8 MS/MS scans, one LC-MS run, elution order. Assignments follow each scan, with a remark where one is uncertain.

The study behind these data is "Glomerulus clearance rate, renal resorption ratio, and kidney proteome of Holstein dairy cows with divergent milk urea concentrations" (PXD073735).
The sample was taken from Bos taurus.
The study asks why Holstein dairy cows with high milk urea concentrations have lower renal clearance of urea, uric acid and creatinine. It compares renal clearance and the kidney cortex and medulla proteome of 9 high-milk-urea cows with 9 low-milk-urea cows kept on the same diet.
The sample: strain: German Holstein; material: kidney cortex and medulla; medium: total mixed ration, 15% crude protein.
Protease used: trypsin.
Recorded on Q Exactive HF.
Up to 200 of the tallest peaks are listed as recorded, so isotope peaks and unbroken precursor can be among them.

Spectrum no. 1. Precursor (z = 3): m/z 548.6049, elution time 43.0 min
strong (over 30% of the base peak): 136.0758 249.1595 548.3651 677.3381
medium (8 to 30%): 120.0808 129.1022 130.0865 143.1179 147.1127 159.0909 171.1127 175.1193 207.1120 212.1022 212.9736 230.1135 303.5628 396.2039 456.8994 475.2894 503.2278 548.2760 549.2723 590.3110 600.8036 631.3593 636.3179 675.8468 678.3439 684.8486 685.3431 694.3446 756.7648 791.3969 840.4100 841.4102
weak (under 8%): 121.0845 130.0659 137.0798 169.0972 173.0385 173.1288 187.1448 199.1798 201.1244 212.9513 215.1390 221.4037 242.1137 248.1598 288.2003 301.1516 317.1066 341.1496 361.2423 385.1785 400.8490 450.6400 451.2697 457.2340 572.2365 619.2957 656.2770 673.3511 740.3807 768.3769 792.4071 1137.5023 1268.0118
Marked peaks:
147.1127 y1
248.1598 y2
361.2423 y3
475.2894 y4
590.3110 y5
677.3381 y6
840.4100 y7
503.2278 b5
129.1022 y1-H2O
130.0865 y1-NH3
301.1516 internal-ATQ
317.1066 internal-SN[Deamidated]N
136.0758 Y immonium
137.0798 Y immonium isotope
678.3439 y6 isotope
841.4102 y7 isotope
Peptide candidates: {"MATQASTLYSN[Deamidated]NITK": "85%", "MATQASTLYSNN[Deamidated]ITK": "15%"}
The peaks do not settle the modification site.
Precursor mass error: +3.4 ppm
Bonds covered: 8 of 14
Taxon: Bos taurus
Precursor neutral mass: 1642.793 Da
Residues the ladder does not order: M1-A5, S6-L8

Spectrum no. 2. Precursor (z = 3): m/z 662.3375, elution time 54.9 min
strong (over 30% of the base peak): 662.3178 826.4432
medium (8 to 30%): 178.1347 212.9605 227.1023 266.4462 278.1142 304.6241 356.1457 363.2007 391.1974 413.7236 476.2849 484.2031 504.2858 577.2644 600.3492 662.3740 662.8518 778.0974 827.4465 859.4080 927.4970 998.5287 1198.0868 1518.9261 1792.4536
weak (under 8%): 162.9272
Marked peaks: no assignments
Peptide candidates: unidentified
Precursor neutral mass: 1983.991 Da

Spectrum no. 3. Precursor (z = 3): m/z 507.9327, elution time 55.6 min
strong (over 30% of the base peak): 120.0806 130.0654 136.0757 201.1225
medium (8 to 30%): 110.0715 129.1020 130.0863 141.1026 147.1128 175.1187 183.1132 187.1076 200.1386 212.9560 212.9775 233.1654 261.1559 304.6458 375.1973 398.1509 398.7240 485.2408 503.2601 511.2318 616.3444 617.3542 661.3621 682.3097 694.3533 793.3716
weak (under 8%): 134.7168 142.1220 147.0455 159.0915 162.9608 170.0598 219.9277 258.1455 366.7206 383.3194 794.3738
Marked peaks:
175.1187 y1
375.1973 y3
503.2601 y4
616.3444 y5
398.1509 b3
511.2318 b4
304.6458 b5 2+
793.3716 b7
110.0715 H immonium
794.3738 b7 isotope
Peptide candidates: {"HEMLPANLIQAQ[Deamidated]R": "95%"}
Precursor mass error: -0.4 ppm
Bonds covered: 8 of 12
Precursor neutral mass: 1520.776 Da
Residues the ladder does not order: H1-M3, A6-N7, A11-Q12

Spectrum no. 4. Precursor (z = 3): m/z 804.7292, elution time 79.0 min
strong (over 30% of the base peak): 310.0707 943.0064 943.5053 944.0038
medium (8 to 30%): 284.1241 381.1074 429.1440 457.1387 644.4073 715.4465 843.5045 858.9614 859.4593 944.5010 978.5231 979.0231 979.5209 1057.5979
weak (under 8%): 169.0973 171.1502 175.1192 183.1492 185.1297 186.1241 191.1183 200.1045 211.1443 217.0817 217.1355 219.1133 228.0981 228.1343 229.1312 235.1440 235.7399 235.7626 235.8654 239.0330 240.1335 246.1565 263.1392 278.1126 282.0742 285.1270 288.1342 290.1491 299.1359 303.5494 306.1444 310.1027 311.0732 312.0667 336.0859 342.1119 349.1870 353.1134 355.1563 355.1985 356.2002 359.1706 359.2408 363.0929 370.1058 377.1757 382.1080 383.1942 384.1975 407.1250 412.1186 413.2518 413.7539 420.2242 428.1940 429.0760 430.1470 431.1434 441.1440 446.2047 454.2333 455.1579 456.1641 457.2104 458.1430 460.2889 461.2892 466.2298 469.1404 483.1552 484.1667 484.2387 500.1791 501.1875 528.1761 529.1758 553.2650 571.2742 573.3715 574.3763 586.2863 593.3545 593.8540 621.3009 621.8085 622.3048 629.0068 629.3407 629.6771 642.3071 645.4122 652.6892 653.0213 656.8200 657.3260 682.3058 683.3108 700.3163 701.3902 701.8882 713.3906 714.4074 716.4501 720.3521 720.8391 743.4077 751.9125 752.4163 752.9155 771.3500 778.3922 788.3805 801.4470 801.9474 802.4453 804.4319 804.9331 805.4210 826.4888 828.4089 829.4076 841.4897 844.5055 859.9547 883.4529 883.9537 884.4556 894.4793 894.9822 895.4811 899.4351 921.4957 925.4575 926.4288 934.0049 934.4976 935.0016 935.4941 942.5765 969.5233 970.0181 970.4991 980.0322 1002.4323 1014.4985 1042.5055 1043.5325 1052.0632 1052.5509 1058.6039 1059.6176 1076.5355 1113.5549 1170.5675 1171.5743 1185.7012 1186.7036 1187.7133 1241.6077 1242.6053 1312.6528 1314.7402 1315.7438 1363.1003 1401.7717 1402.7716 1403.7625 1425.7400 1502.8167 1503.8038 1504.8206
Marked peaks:
175.1192 y1
246.1565 y2
359.2408 y3
460.2889 y4
573.3715 y5
644.4073 y6
715.4465 y7
843.5045 y8
942.5765 y9
1057.5979 y10
1185.7012 y11
593.3545 y11 2+
1314.7402 y12
1401.7717 y13
701.3902 y13 2+
1502.8167 y14
751.9125 y14 2+
801.4470 y15 2+
858.9614 y16 2+
894.4793 y17 2+
943.0064 y18 2+
978.5231 y19 2+
1052.0632 y20 2+
239.0330 b2
310.0707 b3
457.1387 b4
528.1761 b5
229.1312 y2-NH3
413.2518 y8-H2O 2+
934.0049 y18-H2O 2+
969.5233 y19-H2O 2+
970.0181 y19-NH3 2+
282.0742 a3
429.1440 a4
500.1791 a5
169.0973 internal-AP
185.1297 internal-AL
191.1183 internal-AF-CO
200.1045 internal-QA
217.0817 internal-SE
219.1133 internal-AF
228.1343 internal-VQ
240.1335 internal-APA
284.1241 internal-PAD
290.1491 internal-AFA
370.1058 internal-C[Trioxidation]AF
383.1942 internal-PADV
441.1440 internal-C[Trioxidation]AFA
484.2387 internal-PADVT
571.2742 internal-PADVTS
285.1270 internal-PAD isotope
311.0732 b3 isotope
384.1975 internal-PADV isotope
413.7539 y8-H2O 2+ isotope
430.1470 a4 isotope
458.1430 b4 isotope
461.2892 y4 isotope
529.1758 b5 isotope
574.3763 y5 isotope
593.8540 y11 2+ isotope
645.4122 y6 isotope
701.8882 y13 2+ isotope
716.4501 y7 isotope
752.4163 y14 2+ isotope
752.9155 y14 2+ 2nd isotope
801.9474 y15 2+ isotope
802.4453 y15 2+ 2nd isotope
844.5055 y8 isotope
859.4593 y16 2+ isotope
859.9547 y16 2+ 2nd isotope
894.9822 y17 2+ isotope
895.4811 y17 2+ 2nd isotope
943.5053 y18 2+ isotope
944.0038 y18 2+ 2nd isotope
944.5010 y18 2+ 3rd isotope
979.0231 y19 2+ isotope
979.5209 y19 2+ 2nd isotope
1058.6039 y10 isotope
1186.7036 y11 isotope
1187.7133 y11 2nd isotope
1315.7438 y12 isotope
1402.7716 y13 isotope
Peptide candidates: {"SC[Trioxidation]AFAPADVTSEKDVQAALTLAR": "90%"}
Precursor mass error: +0.8 ppm
Bonds covered: 21 of 22
Taxon: Bos taurus
Precursor neutral mass: 2411.166 Da
Residues the ladder does not order: S1-C2

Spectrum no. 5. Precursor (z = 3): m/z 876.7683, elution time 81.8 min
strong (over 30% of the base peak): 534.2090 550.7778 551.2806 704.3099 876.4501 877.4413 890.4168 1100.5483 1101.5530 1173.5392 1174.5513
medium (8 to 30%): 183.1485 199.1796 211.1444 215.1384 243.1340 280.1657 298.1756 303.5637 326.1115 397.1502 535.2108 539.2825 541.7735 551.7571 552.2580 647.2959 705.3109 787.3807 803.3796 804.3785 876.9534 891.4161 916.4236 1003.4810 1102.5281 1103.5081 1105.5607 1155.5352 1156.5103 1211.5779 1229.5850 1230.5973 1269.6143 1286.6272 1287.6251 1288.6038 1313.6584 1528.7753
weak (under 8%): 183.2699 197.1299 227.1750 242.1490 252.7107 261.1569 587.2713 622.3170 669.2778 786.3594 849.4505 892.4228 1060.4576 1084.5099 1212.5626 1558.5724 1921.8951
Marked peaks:
326.1115 y2
397.1502 y3
534.2090 y4
647.2959 y5
704.3099 y6
803.3796 y7
890.4168 y8
1003.4810 y9
1100.5483 y10
550.7778 y10 2+
1229.5850 y11
211.1444 b2
539.2825 b5
916.4236 b8
1173.5392 b11
1286.6272 b12
1528.7753 b14
786.3594 y7-NH3
541.7735 y10-H2O 2+
1211.5779 y11-H2O
1212.5626 y11-NH3
622.3170 b6-H2O
1084.5099 b10-H2O
1155.5352 b11-H2O
1156.5103 b11-NH3
1269.6143 b12-NH3
183.1485 a2
298.1756 a3
199.1796 internal-LI-CO
215.1384 internal-IE-CO
227.1750 internal-LI
242.1490 internal-GAL
243.1340 internal-IE
535.2108 y4 isotope
551.2806 y10 2+ isotope
705.3109 y6 isotope
804.3785 y7 isotope
891.4161 y8 isotope
892.4228 y8 2nd isotope
1101.5530 y10 isotope
1174.5513 b11 isotope
1230.5973 y11 isotope
1287.6251 b12 isotope
Peptide candidates: {"LPDNVTFEEGALIEPLSVGIHAC[Trioxidation]R": "85%"}
Precursor mass error: -2.7 ppm
Bonds covered: 15 of 23
Taxon: Bos taurus
Precursor neutral mass: 2627.283 Da
Residues the ladder does not order: L1-P2, D3-V5, T6-E8, E9-A11, C23-R24

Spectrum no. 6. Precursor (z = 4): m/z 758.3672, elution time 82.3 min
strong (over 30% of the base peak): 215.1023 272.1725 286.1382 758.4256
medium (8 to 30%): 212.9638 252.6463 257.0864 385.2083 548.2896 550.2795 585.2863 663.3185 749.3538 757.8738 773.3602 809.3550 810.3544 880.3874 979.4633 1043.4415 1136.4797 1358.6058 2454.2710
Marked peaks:
272.1725 y2
548.2896 y4
809.3550 y6
880.3874 y7
1043.4415 y8
1358.6058 y11
215.1023 b2
286.1382 b3
385.2083 b4
585.2863 b6
979.4633 y8-CH4SO
810.3544 y6 isotope
Peptide candidates: {"DVAVAELSQQGC[Propionamide]SVIVSDLYAM[Oxidation]NFEPR with an M+2 precursor": "90%"}
Bonds covered: 10 of 26
Taxon: Bos taurus
Precursor neutral mass: 3029.440 Da (M+2 peak)
Residues the ladder does not order: D1-V2, A5-E6, L7-V16, S17-L19, M22-N23, F24-E25, P26-R27

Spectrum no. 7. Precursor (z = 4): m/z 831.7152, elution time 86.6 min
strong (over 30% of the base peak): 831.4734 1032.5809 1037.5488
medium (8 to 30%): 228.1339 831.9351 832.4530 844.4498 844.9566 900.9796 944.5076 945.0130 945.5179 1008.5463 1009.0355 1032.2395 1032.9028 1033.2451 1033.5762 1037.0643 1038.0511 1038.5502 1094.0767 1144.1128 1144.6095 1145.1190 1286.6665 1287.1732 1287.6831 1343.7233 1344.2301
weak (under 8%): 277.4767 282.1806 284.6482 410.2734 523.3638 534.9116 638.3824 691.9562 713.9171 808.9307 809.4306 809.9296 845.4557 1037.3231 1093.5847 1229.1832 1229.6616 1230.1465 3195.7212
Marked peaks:
808.9307 y13 2+
844.4498 y14 2+
900.9796 y15 2+
944.5076 y16 2+
1008.5463 y17 2+
1037.0643 y18 2+
1093.5847 y19 2+
1144.1128 y20 2+
1229.1832 y22 2+
1286.6665 y23 2+
1032.2395 y28 3+
228.1339 b2
282.1806 internal-PAL
410.2734 internal-PALK
638.3824 internal-PALKID
809.4306 y13 2+ isotope
809.9296 y13 2+ 2nd isotope
844.9566 y14 2+ isotope
845.4557 y14 2+ 2nd isotope
945.0130 y16 2+ isotope
945.5179 y16 2+ 2nd isotope
1032.5809 y28 3+ isotope
1094.0767 y19 2+ isotope
1144.6095 y20 2+ isotope
1145.1190 y20 2+ 2nd isotope
1287.1732 y23 2+ isotope
1287.6831 y23 2+ 2nd isotope
Peptide candidates: {"QVPALKIDGITIGQSLAIIEYLEETRPTPR with an M+2 precursor": "65%", "QVPALKIDGITIGQ[Deamidated]SLAIIEYLEETRPTPR with an M+1 precursor": "20%"}
The 1 Da shift has two readings: isotope or deamidation.
Taxon: Bos taurus
Precursor neutral mass: 3322.832 Da (M+2 peak)

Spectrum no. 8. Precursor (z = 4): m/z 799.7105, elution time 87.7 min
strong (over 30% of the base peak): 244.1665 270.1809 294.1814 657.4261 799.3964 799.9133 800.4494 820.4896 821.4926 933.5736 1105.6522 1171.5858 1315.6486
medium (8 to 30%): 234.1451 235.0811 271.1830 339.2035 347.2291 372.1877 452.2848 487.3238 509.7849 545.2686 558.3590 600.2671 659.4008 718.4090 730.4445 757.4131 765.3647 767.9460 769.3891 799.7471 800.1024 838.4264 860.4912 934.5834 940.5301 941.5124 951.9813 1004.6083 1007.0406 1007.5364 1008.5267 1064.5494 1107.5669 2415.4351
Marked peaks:
487.3238 y4
244.1665 y4 2+
558.3590 y5
657.4261 y6
820.4896 y7
933.5736 y8
1004.6083 y9
1105.6522 y10
339.2035 b4
452.2848 b5
372.1877 internal-TGNV
821.4926 y7 isotope
934.5834 y8 isotope
Peptide candidates: {"LGPALATGNVVVMKVAEQTPLTALYVANLIK with an M+1 precursor": "85%"}
Bonds covered: 9 of 30
Taxon: Bos taurus
Precursor neutral mass: 3194.813 Da (M+1 peak)
Residues the ladder does not order: L1-A4, A6-L21, N28-K31